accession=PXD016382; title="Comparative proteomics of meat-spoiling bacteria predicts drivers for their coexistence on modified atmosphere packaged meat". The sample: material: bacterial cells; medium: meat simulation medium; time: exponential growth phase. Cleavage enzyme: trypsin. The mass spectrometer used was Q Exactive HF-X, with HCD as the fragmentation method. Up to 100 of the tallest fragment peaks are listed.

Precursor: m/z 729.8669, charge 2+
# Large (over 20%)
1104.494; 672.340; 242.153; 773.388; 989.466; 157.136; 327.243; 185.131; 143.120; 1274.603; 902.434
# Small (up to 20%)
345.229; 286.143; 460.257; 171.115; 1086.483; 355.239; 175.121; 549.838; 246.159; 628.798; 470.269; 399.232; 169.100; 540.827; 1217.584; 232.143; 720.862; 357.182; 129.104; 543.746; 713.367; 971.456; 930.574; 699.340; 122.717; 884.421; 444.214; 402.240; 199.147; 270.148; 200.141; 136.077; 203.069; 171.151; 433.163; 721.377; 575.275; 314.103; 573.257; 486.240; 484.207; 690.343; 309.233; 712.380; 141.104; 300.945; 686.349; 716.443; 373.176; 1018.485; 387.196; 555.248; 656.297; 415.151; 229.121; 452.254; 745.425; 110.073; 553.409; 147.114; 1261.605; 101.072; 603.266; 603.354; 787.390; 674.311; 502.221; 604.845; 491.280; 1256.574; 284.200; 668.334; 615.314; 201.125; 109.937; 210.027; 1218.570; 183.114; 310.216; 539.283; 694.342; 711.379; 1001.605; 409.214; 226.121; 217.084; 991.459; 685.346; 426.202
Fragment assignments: y1 = 175.121, y2 = 246.159, y3 = 345.229, y4 = 460.257, y6 = 672.340, y7 = 773.388, y7++ = 387.196, y8 = 902.434, y9 = 989.466, y10 = 1104.494, y11 = 1217.584, y12 = 1274.603, y13++ = 694.342, b2 = 185.131, b3 = 242.153, b4 = 355.239, b5 = 470.269, b7 = 686.349, b8 = 787.390, y8-H2O = 884.421, y9-H2O = 971.456, y10-H2O = 1086.483, y10-H2O++ = 543.746, y12-H2O++ = 628.798, y13-H2O++ = 685.346, b5-H2O = 452.254, b7-H2O = 668.334, a2 = 157.136, a4 = 327.243, prec-H2O++ = 720.862, internal-LG-CO = 143.120, internal-LG = 171.115, internal-ID-CO = 201.125, internal-DS = 203.069, internal-SE = 217.084, internal-ID = 229.121, internal-LGI = 284.200, internal-GID = 286.143, internal-GIDS = 373.176, internal-DSET = 433.163
Putative IDs:
#1 ALGIDSETPDDVAR (high, 99%)
Mods: none; Chemical formula: C60H99N17O25; Cleavages seen: 12 of 13; Neutral mass: 1457.719 Da; Residues the ladder does not order: P9-D10